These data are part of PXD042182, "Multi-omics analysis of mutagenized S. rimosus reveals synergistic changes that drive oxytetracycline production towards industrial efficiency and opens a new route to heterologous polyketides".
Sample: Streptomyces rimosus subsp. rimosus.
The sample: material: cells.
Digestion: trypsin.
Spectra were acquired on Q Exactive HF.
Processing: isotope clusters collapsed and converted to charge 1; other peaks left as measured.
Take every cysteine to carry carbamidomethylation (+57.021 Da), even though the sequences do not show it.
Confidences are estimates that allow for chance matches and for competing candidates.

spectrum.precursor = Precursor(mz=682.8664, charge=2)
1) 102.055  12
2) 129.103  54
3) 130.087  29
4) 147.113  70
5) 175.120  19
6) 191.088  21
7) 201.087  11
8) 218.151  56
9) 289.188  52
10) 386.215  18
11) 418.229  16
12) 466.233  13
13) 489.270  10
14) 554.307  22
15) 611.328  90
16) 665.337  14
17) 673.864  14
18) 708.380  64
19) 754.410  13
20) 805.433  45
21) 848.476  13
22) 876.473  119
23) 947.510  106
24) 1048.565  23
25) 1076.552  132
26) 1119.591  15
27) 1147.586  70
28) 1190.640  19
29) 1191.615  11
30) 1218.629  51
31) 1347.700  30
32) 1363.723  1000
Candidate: RASAPAGPPAAEAAK [very high]
PTMs: none
Formula: C58H97N19O19
Bond coverage: 10 of 14
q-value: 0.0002
From protein: Ribonuclease E (rne, A0ABY3Z6B9)
Species: Streptomyces rimosus
Measured neutral mass: 1363.718 Da
Order taken from the database: R1-A4, P5-A6
Matched peaks:
ion	m/z
b12	1076.55
b10	876.47
b11	947.51
b7	611.33
b13	1147.59
y1	147.11
b8	708.38
y2	218.15
y1-H2O	129.10
y3	289.19
b14	1218.63
b9	805.43
y1-NH3	130.09
b6	554.31
b4	386.22
y4	418.23
y13-H2O	1119.59
p-H2O++	673.86
a10	848.48
y8	754.41
PPAAE internal	466.23
imm. E	102.06
y14-NH3	1191.62
AE internal	201.09
y5	489.27